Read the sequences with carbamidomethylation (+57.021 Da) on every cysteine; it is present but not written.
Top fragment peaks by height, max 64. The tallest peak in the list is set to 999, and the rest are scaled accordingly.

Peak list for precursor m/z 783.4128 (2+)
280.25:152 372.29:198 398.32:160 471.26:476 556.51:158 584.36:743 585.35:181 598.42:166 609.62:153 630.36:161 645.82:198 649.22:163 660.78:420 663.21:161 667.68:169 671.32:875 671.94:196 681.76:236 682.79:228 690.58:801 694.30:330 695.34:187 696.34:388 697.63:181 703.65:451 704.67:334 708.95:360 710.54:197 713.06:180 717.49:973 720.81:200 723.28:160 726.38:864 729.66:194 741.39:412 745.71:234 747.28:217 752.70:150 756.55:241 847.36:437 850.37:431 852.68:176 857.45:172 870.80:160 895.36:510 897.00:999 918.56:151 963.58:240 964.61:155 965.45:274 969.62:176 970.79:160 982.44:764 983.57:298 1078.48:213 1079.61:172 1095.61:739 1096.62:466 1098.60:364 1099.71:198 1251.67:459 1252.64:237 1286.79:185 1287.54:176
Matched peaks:
y2 280.25
b4 372.29
b5 471.26
b6 584.36
b6 13C 585.35
b7 671.32
y13++ 690.58
b14++ 717.49
y14++ 726.38
y8 895.36
y9-NH3 965.45
b10 969.62
y9 982.44
y9 13C 983.57
y10 1095.61
y10 13C 1096.62
b11 1098.60
b11 13C 1099.71
y12 1251.67
y12 13C 1252.64
b13 1286.79
Candidate: DAKGVISGKLETSFN
Confidence: firm, 99%
PTMs: none | Chemical formula: C68H112N18O24 | Calculated monoisotopic mass: 1564.8097 Da | Bond coverage: 11 of 14 | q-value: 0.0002 | Protein: Non-selective voltage-gated ion channel (por1, Q9P544)

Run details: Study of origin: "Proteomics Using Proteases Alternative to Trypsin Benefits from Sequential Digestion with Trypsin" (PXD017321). Biological source: Schizosaccharomyces pombe OY26. Experimental condition: strain: oy26; material: whole cell lysate; extract: in-gel digest with AspN. The peptides come from proteins digested with Asp-N. Acquisition: CID on LTQ Orbitrap Elite. Fragment tolerance: 0.5 m/z.